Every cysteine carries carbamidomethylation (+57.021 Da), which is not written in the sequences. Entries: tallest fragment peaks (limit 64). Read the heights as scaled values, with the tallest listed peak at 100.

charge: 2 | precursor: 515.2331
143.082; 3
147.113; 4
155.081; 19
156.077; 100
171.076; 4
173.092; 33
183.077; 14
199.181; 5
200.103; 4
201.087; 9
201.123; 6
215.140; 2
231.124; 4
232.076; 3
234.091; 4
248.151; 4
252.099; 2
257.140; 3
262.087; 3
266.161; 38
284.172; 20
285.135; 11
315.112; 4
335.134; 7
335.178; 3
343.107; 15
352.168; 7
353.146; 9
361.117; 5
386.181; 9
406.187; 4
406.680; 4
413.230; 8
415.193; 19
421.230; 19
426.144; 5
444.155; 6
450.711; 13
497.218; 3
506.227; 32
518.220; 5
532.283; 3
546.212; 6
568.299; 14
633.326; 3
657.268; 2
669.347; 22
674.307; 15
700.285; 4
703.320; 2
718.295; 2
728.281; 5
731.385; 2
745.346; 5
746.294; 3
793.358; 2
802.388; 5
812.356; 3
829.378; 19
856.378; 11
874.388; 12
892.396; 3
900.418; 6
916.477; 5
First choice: EACTFHKH [99%]
Mods: only the fixed ones
Chemical formula: C44H64N14O13S
Monoisotopic mass: 1028.4498 Da
Bonds covered: 7 of 7
Source protein: Serotransferrin (Tf, Q921I1)
Location: 690-697
Organism: Mus musculus
Neutral mass: 1028.452 Da
Order not fixed by the main ion series: none
Fragment assignments: 156.077 -> y1, 173.092 -> a2, 183.077 -> b2-H2O, 201.087 -> b2, 232.076 -> internal AC, 234.091 -> internal CT-CO, 257.140 -> internal FH-CO, 262.087 -> internal CT, 266.161 -> y2-H2O, 284.172 -> y2, 285.135 -> internal FH, 335.178 -> y5^2+, 343.107 -> b3-H2O, 361.117 -> b3, 386.181 -> internal TFH, 406.187 -> y6-H2O^2+, 406.680 -> y6-NH3^2+, 413.230 -> internal FHK, 415.193 -> y6^2+, 421.230 -> y3, 444.155 -> b4-H2O, 450.711 -> y7^2+, 506.227 -> precursor-H2O^2+, 546.212 -> internal CTFH, 568.299 -> y4, 669.347 -> y5, 718.295 -> a6, 728.281 -> b6-H2O, 746.294 -> b6, 812.356 -> y6-NH3, 829.378 -> y6, 856.378 -> b7-H2O, 874.388 -> b7, 900.418 -> y7

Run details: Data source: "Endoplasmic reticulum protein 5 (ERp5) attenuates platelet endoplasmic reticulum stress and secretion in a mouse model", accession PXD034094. The sample under study is from Mus musculus. Conditions of this sample: genotype: wild type; material: platelet releasate; treatment: thrombin 0.5 U/ml; time: 5 min; sex: male. Enzymatic digestion was performed using trypsin. Precursors were fragmented using HCD; instrument: Q Exactive HF.